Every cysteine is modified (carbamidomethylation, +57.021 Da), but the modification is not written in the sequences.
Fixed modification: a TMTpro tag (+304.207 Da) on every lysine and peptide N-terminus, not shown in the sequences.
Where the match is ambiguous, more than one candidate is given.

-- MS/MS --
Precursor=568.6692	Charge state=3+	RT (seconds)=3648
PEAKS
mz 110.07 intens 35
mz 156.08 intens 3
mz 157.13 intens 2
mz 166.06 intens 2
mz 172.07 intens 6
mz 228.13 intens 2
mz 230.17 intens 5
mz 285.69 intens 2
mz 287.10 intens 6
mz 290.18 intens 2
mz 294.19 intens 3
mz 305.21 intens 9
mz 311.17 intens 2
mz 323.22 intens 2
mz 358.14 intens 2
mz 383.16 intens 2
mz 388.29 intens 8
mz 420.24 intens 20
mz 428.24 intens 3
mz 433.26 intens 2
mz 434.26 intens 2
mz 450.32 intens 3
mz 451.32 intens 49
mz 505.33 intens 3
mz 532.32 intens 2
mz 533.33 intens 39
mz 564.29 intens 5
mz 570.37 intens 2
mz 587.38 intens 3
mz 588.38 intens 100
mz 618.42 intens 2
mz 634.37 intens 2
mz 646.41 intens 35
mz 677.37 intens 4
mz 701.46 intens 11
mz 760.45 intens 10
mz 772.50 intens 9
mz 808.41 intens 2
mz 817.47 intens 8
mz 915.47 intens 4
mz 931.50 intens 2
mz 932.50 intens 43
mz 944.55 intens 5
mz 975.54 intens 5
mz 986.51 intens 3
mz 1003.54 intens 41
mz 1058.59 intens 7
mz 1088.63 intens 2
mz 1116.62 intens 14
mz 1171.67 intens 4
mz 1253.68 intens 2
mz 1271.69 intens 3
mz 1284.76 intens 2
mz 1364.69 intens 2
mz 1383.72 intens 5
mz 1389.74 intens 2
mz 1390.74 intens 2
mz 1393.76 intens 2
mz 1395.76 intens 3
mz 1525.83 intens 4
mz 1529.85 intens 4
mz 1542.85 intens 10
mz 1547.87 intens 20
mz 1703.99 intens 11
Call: DIINGDAIHK
Confidence: confident
Mass error: -0.3 ppm | Share of listed intensity explained: 81% | Bonds covered: 9 of 9 | Organism: Rattus norvegicus | Order taken from the database: none
Matched peaks: 588.38 y2; 451.32 y1; 932.50 b6; 1003.54 b7; 533.33 b2; 110.07 immonium H; 646.41 b3; 420.24 b1; 1116.62 b8; 1703.99 precursor; 701.46 y3; 760.45 b4; 305.21 tag ion; 772.50 y4; 817.47 b5; 1058.59 y7; 172.07 internal NG; 287.10 internal NGD; 975.54 a7; 944.55 y6; 915.47 b6-NH3; 1171.67 y8; 505.33 a2; 986.51 b7-NH3; 570.37 y2-H2O; 1088.63 a8; 1284.76 y9; 618.42 a3; 228.13 internal IN; 358.14 internal NGDA; 1253.68 b9; 634.37 y9-NH3^2

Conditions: This sample is of Rattus norvegicus origin. Sample conditions: material: hippocampus; time: young adult (8 weeks old at start); tmt mix: ethanol gavage and water gavage rats; fraction: 1. Digestion enzyme: trypsin. Source instrument: Q Exactive HF.